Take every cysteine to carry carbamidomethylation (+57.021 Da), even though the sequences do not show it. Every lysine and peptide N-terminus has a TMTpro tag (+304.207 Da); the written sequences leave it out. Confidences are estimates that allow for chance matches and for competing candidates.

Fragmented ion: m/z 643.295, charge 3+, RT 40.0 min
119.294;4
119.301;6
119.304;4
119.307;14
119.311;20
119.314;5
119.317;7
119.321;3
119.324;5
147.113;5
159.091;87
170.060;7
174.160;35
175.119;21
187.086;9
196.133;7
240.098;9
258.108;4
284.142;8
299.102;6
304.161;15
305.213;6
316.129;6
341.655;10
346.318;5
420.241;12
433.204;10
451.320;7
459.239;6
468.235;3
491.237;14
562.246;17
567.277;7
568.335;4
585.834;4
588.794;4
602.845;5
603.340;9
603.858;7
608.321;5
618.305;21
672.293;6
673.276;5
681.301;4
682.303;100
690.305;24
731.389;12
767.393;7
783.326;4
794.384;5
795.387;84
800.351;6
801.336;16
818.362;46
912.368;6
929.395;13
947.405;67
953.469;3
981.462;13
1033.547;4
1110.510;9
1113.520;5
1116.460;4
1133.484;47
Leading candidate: DM[Oxidation]DLWEQQEEER - 99%
PTMs: oxidation on M2 | Monoisotopic mass: 1926.8590 Da | Explained intensity: 73% | Cleavages seen: 11 of 11 | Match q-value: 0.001 | Protein's organism: Mus musculus
Annotated peaks:
* 159.091 = Imm-W
* 175.119 = y1+
* 240.098 = EQ-H2O internal
* 258.108 = EQ internal
* 304.161 = y2+
* 305.213 = cleaved tag
* 316.129 = WE internal
* 420.241 = b1+
* 433.204 = y3+
* 562.246 = y4+
* 567.277 = b2+
* 618.305 = b3-CH4SO+
* 672.293 = y5-H2O+
* 673.276 = y5-NH3+
* 681.301 = y10++
* 682.303 = b3+
* 690.305 = y5+
* 731.389 = b4-CH4SO+
* 767.393 = a4+
* 795.387 = b4+
* 800.351 = y6-H2O+
* 801.336 = y6-NH3+
* 818.362 = y6+
* 929.395 = y7-H2O+
* 947.405 = y7+
* 953.469 = a5+
* 981.462 = b5+
* 1110.510 = b6+
* 1116.460 = y8-NH3+
* 1133.484 = y8+

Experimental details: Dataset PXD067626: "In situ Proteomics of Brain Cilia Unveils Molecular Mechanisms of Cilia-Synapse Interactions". Sample: Mus musculus. Experimental condition: extract: streptavidin-enriched biotinylated proteins. Digest: trypsin. Fragmentation: HCD.